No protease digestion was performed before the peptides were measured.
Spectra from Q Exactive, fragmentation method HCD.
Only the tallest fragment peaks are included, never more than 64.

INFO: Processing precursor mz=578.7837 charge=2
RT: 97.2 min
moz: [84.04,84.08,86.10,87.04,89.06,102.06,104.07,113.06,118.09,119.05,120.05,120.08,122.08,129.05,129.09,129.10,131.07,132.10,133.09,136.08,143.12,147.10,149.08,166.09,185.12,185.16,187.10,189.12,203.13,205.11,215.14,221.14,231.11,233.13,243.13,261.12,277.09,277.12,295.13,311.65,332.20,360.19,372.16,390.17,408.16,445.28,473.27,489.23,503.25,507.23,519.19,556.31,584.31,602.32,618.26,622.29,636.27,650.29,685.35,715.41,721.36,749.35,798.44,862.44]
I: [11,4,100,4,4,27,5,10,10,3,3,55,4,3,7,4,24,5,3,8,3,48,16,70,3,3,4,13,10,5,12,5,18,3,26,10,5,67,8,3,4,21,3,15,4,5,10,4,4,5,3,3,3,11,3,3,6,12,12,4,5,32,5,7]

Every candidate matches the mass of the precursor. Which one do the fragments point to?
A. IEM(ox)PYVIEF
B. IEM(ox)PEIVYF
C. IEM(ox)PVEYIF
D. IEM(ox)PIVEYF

Answer: A

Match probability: 99%
Assigned peaks:
* 166.09 = y1
* 295.13 = y2
* 243.13 = b2
* 390.17 = b3
* 650.29 = b5
* 749.35 = b6
* 862.44 = b7
* 277.12 = y2-H2O
* 372.16 = b3-H2O
* 685.35 = b6-CH4SO
* 798.44 = b7-CH4SO
* 215.14 = a2
* 622.29 = a5
* 721.36 = a6
* 233.13 = internal PY-CO
* 261.12 = internal PY
* 277.09 = internal EM(ox)
* 360.19 = internal PYV
* 408.16 = internal M(ox)PY
* 473.27 = internal PYVI
* 507.23 = internal M(ox)PYV
* 602.32 = internal PYVIE
* 84.04 = immonium E-H2O
* 86.10 = immonium L/I
* 102.06 = immonium E
* 120.08 = immonium F
* 136.08 = immonium Y